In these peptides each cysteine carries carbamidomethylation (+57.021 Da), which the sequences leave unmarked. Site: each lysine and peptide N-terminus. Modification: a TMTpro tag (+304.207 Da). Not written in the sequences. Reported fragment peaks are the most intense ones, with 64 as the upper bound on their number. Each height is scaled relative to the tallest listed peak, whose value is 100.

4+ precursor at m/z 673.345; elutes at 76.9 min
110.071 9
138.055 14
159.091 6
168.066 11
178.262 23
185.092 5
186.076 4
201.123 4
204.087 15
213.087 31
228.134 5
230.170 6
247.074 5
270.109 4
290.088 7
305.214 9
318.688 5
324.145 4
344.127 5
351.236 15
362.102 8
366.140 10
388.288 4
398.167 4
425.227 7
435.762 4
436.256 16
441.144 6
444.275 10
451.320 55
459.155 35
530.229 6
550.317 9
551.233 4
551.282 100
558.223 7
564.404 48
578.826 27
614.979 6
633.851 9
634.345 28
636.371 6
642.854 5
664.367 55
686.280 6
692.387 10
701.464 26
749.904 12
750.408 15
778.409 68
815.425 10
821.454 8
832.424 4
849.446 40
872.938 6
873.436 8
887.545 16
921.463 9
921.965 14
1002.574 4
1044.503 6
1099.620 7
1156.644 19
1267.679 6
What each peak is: 451.32 is y1, 564.40 is y2, 701.46 is y3, 351.24 is y3^2, 887.55 is y4, 444.28 is y4^2, 1002.57 is y5, 1099.62 is y6, 550.32 is y6^2, 1156.64 is y7, 578.83 is y7^2, 642.85 is y8^2, 692.39 is y9^2, 749.90 is y10^2, 815.43 is y11^2, 872.94 is y12^2, 921.46 is y13^2, 436.26 is b1, 551.28 is b2, 664.37 is b3, 778.41 is b4, 849.45 is b5, 435.76 is y4-NH3^2, 1267.68 is y8-NH3, 633.85 is y8-H2O^2, 634.35 is y8-NH3^2, 832.42 is b5-NH3, 1044.50 is b7-NH3, 636.37 is a3, 821.45 is a5, 185.09 is int PD-CO, 213.09 is int PD, 228.13 is int IN, 247.07 is int DM, 270.11 is int GPD, 324.15 is int WH, 344.13 is int PDM, 362.10 is int DMD, 398.17 is int NAPD, 459.16 is int PDMD, 558.22 is int PDMDV, 686.28 is int PDMDVQ, 110.07 is H immonium, 159.09 is W immonium, 305.21 is tag ion, 750.41 is y10^2+i, 873.44 is y12^2+i, 921.97 is y13^2+i
Top candidate: MDINAPDMDVQGPDWHLK
Probability correct: 0.99
PTMs: only the fixed ones | Molecular formula: C106[13C]14H186N26[15N]4O35S2 | Monoisotopic mass: 2689.3489 Da | Intensity explained: 86% | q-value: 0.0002 | Protein match: AHNAK nucleoprotein (Ahnak, E9Q616) | Species: Mus musculus | Neutral mass: 2689.351 Da

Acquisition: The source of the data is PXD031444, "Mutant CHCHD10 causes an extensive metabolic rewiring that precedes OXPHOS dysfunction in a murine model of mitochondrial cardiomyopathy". The sample under study is from Mus musculus. Conditions of this sample: material: heart. Cleaved with trypsin. Run on Orbitrap Fusion Lumos, fragmented with HCD.